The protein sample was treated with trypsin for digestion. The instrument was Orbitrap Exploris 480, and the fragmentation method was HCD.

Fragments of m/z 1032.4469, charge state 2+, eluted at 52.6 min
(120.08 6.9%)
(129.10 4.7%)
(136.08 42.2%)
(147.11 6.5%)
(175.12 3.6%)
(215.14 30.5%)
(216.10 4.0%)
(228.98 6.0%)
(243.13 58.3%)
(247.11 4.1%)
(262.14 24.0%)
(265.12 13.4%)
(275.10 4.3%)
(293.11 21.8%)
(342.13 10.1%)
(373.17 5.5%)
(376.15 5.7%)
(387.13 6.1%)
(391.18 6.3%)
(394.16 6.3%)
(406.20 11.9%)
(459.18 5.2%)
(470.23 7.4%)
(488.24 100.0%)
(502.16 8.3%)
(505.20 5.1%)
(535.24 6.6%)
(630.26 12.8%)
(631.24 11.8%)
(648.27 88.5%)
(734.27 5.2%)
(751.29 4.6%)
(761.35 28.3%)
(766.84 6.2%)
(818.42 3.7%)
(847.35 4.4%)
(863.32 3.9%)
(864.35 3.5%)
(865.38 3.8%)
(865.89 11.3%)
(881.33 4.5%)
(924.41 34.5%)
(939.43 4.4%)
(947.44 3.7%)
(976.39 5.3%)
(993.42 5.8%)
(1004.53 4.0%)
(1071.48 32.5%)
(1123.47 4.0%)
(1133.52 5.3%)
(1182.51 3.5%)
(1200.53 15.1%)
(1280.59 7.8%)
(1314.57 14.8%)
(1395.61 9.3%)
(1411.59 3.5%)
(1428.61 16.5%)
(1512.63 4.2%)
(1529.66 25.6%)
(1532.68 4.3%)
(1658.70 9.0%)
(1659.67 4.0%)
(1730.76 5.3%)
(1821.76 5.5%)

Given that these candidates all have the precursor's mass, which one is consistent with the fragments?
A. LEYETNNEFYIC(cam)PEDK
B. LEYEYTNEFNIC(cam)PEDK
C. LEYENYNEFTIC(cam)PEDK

LEYETNNEFYIC(cam)PEDK, candidate A. The counts of b and y ions that match are 18 for A, 12 for B and 12 for C.

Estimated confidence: 99%
What each peak is: 488.24 [y4]; 648.27 [y5]; 243.13 [b2]; 136.08 [immonium Y]; 924.41 [y7]; 1071.48 [y8]; 215.14 [a2]; 761.35 [y6]; 1529.66 [y12]; 262.14 [y2]; 293.11 [int EY]; 1428.61 [y11]; 1200.53 [y9]; 1314.57 [y10]; 265.12 [int EY-CO]; 630.26 [y5-H2O]; 406.20 [b3]; 631.24 [y5-NH3]; 342.13 [int PED]; 1658.70 [y13]; 502.16 [int C(cam)PED]; 470.23 [y4-H2O]; 120.08 [immonium F]; 535.24 [b4]; 147.11 [y1]; 391.18 [y3]; 394.16 [int YET]; 387.13 [int C(cam)PE]; 993.42 [b8]; 376.15 [int YET-H2O]; 373.17 [y3-H2O]; 1821.76 [y14]; 976.39 [b8-NH3]; 459.18 [int ETNN]; 129.10 [y1-H2O]; 847.35 [b7-NH3]; 275.10 [int EY-H2O]; 1512.63 [y12-NH3]; 1123.47 [b9-NH3]; 216.10 [int TN]; 1411.59 [y11-NH3]; 1182.51 [y9-H2O]